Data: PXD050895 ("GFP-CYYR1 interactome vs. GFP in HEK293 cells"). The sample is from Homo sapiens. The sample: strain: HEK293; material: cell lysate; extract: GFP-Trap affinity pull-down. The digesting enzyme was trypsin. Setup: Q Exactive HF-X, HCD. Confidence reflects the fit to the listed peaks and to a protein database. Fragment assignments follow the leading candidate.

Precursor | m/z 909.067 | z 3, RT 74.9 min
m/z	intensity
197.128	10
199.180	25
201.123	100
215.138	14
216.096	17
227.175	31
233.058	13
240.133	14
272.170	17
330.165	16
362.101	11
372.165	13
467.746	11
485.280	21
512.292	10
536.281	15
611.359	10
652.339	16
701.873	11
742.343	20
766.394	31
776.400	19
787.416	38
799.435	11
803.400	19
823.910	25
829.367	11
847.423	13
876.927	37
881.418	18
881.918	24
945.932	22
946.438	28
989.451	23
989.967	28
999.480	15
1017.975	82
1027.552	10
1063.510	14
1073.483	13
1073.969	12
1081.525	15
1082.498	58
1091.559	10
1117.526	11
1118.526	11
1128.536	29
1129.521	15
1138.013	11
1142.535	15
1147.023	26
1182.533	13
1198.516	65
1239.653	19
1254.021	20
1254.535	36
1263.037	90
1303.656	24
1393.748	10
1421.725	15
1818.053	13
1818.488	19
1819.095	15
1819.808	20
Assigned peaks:
701.873,y12++
766.394,y13++ +E
823.910,y14++ +D
881.418,y15++ +D
945.932,y16++ +E
989.451,y17++ +S
1017.975,y18++ +G
1082.498,y19++ +E
1147.023,y20++ +E
1198.516,y21++ +C
1263.037,y22++ +E
201.123,b2+ +TV
330.165,b3+ +E
1073.483,y19-H2O++
1073.969,y19-NH3++
1138.013,y20-H2O++
1254.021,y22-H2O++
1254.535,y22-NH3++
233.058,int. EC
362.101,int. ECE
881.918,y15++ isotope
946.438,y16++ isotope
Ranked matches:
1. TVECEEGSEDDESLREMVELAAQR (fairly high)
Modifications: none | Molecular formula: C108H177N31O47S2 | Share of listed intensity explained: 51% | Bond coverage: 11 of 23 | Order not shown by the fragments: T1-V2, S13-R24